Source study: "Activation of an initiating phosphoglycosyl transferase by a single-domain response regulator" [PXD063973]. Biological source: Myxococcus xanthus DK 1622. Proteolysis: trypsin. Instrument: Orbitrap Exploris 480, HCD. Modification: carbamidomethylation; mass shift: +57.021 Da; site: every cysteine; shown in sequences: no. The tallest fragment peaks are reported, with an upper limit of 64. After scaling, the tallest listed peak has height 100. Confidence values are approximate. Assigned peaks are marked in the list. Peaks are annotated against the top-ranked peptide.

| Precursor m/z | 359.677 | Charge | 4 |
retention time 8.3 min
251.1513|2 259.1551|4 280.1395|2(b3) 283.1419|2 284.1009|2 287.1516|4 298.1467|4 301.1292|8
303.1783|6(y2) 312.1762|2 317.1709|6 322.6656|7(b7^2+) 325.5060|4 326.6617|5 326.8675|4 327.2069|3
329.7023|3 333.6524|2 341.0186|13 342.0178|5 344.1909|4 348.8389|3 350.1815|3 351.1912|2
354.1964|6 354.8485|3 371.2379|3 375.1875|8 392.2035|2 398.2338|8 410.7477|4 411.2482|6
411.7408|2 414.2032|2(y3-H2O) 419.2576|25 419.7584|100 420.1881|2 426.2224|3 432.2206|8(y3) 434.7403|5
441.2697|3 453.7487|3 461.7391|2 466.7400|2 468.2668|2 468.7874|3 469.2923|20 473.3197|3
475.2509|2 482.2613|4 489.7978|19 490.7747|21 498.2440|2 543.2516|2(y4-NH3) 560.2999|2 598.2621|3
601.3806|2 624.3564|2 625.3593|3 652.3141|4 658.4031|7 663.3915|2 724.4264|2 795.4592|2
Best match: AHALHGGMTQEQR
How sure: probable, 90%
Modifications: none | Molecular formula: C58H94N22O19S | Monoisotopic mass: 1434.6786 Da | Cleavages seen: 4 of 12 | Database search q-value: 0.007 | Taxon: Myxococcus xanthus | Measured neutral mass: 1434.679 Da | Residues whose order the peaks leave open: A1-A3, L4-G7, M8-Q10, Q12-R13